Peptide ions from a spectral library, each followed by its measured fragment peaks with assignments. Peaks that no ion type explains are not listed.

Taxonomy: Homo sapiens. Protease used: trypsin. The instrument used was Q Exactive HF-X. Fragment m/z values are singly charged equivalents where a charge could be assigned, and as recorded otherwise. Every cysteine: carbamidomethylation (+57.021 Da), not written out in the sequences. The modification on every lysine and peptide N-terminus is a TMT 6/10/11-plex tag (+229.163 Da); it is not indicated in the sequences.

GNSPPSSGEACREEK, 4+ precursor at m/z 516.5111
102.05 ... 4 [immonium E]
112.09 ... 5 [immonium R-NH3]
133.04 ... 5 [immonium C(cam)]
230.17 ... 21 [tag ion]
287.19 ... 4 [b1]
373.24 ... 5 [a2]
376.28 ... 9 [y1]
401.23 ... 26 [b2]
460.27 ... 36 [a3]
470.26 ... 23 [b3-H2O]
488.27 ... 100 [b3]
505.32 ... 4 [y2]
634.36 ... 5 [y3]
1021.53 ... 17 [y6]
1150.57 ... 5 [y7]
1207.60 ... 14 [y8]
1294.62 ... 27 [y9]
1363.64 ... 7 [y10-H2O]
1381.66 ... 42 [y10]
1460.70 ... 20 [y11-H2O]
1478.71 ... 69 [y11]
Posterior probability: 0.99